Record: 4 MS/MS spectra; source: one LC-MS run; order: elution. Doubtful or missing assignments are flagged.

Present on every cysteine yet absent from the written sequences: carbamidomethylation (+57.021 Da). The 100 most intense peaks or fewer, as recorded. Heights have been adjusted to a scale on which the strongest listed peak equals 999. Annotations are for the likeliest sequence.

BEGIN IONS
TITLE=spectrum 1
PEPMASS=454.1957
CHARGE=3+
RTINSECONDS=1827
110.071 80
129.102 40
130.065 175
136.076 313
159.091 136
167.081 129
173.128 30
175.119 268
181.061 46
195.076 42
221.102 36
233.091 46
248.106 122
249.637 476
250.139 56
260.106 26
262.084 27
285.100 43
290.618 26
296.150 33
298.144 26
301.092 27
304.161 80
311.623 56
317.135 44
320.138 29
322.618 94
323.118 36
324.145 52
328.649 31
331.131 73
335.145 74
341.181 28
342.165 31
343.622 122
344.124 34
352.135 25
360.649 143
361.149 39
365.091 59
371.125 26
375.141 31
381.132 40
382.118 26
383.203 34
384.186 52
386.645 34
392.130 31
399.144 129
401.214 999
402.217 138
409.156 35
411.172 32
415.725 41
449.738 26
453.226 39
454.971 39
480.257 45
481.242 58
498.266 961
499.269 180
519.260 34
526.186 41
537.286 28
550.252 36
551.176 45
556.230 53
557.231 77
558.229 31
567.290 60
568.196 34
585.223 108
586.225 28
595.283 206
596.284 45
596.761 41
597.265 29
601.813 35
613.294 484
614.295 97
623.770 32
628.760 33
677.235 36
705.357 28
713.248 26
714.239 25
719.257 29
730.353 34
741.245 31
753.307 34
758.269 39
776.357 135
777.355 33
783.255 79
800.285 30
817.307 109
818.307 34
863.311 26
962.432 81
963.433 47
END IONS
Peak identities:
110.07  imm. H
136.08  imm. Y
159.09  imm. W
175.12  y1
249.64  y4^2
250.14  y4^2 isotope
262.08  a2
296.15  int. HW-CO
304.16  y2
324.15  int. HW
383.20  y3-H2O
384.19  y3-NH3
399.14  a3
401.21  y3
402.22  y3 isotope
480.26  y4-H2O
481.24  y4-NH3
498.27  y4
499.27  y4 isotope
567.29  y5-H2O
585.22  b9-NH3^2
730.35  y6-H2O
758.27  b5-H2O
863.31  b6
Best hit: [+43.0058]-N[+0.9840]MHWYSPPER [99%]
Modified residues: carbamylation on the N-terminus and deamidation on N1; Mass error: -1.0 ppm; Bond coverage: 4 of 9

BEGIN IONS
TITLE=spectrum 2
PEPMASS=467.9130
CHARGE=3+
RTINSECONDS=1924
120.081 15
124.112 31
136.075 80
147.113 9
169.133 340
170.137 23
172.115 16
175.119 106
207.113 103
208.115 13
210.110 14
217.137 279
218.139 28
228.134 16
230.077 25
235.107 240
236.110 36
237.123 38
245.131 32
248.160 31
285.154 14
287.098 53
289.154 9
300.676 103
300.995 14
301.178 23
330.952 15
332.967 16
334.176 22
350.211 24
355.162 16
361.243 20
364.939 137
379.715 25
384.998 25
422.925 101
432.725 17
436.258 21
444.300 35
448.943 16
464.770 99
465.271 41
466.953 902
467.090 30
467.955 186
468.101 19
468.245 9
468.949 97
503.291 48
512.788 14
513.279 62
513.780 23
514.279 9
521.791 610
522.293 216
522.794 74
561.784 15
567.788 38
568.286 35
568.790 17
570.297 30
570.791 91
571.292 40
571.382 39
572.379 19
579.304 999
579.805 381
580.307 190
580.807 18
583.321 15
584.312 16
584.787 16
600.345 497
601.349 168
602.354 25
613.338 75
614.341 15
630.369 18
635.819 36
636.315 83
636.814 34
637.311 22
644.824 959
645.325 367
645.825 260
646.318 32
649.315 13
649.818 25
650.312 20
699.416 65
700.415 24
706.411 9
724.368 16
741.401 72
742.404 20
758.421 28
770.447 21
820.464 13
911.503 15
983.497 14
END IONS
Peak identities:
175.12  y1
217.14  a2
218.14  a2 isotope
230.08  int. DN
245.13  b2
285.15  int. NGI
287.10  int. DNG
379.72  y6^2
436.26  y7^2
444.30  y3
464.77  y8^2
465.27  y8^2 isotope
512.79  y9-H2O^2
513.28  y9-NH3^2
513.78  y9-NH3^2 isotope
514.28  y9-NH3^2 2nd isotope
521.79  y9^2
522.29  y9^2 isotope
522.79  y9^2 2nd isotope
570.30  y10-H2O^2
570.79  y10-NH3^2
571.29  y10-NH3^2 isotope
579.30  y10^2
579.81  y10^2 isotope
580.31  y10^2 2nd isotope
580.81  y10^2 3rd isotope
613.34  y5-NH3
614.34  y5-NH3 isotope
630.37  y5
635.82  y11-H2O^2
636.32  y11-NH3^2
636.81  y11-NH3^2 isotope
637.31  y11-NH3^2 2nd isotope
644.82  y11^2
645.33  y11^2 isotope
645.83  y11^2 2nd isotope
741.40  y6-NH3
742.40  y6-NH3 isotope
758.42  y6
911.50  y8-NH3
Best hit: IMDNGIQGELRR [99%]
Modified residues: none; Mass error: -1.6 ppm; Bond coverage: 9 of 11

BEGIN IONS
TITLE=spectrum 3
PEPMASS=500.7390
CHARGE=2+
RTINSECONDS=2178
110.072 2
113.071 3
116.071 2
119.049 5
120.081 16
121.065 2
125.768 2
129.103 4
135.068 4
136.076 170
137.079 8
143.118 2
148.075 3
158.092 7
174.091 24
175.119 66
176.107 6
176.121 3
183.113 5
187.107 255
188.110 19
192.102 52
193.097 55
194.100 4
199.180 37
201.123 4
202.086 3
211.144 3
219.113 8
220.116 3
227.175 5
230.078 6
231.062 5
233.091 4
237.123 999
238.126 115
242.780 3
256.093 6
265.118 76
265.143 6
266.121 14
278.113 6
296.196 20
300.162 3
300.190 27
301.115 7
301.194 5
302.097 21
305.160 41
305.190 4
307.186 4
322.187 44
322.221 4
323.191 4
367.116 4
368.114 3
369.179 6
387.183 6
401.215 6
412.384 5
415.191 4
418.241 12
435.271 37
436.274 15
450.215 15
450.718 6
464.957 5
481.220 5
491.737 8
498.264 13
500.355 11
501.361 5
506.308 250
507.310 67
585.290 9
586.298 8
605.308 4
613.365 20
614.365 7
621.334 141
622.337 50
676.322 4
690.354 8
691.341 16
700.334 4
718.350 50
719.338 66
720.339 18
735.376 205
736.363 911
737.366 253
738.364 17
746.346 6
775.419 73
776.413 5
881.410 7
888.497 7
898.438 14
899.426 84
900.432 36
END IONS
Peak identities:
120.08  imm. F
136.08  imm. Y
137.08  imm. Y isotope
158.09  y1-NH3
175.12  y1
176.12  y1 isotope
231.06  int. N[+0.9840]D
237.12  a2
238.13  a2 isotope
265.12  b2
266.12  b2 isotope
302.10  int. N[+0.9840]DA
305.16  y2-NH3
322.19  y2
323.19  y2 isotope
418.24  y3-NH3
435.27  y3
436.27  y3 isotope
450.22  y7^2
450.72  y7^2 isotope
491.74  precursor-H2O^2
506.31  y4
507.31  y4 isotope
621.33  y5
622.34  y5 isotope
718.35  y6-H2O
719.34  y6-NH3
720.34  y6-NH3 isotope
736.36  y6
737.37  y6 isotope
738.36  y6 2nd isotope
881.41  y7-H2O
899.43  y7
900.43  y7 isotope
Best hit: TYN[+0.9840]DALFR [99%]
Modified residues: deamidation on N3; Mass error: -2.7 ppm; Bond coverage: 7 of 7

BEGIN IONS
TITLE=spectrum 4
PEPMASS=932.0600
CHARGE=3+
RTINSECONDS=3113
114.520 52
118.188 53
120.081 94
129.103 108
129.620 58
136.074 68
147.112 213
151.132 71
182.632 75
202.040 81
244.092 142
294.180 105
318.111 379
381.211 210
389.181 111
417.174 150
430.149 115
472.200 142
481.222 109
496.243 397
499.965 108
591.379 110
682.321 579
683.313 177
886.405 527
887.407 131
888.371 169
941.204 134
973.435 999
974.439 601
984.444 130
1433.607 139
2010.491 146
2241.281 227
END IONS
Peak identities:
120.08  imm. F
129.10  y1-H2O
147.11  y1
244.09  int. NE
294.18  y2
318.11  b3
381.21  y3
389.18  a4
417.17  b4
472.20  int. NEDL
496.24  y4
682.32  y5
886.41  y7
887.41  y7 isotope
888.37  b8
973.44  y8
974.44  y8 isotope
984.44  b9-NH3
Best hit: ADMVNEDLLSDGTSEN[+0.9840]ESGFWDSFK [80%]; ADMVNEDLLSDGTSENESGFWDSFK at M+1 [10%]

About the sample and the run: Sample: Homo sapiens. Protease for the digest: trypsin. Peptide fragmentation: HCD.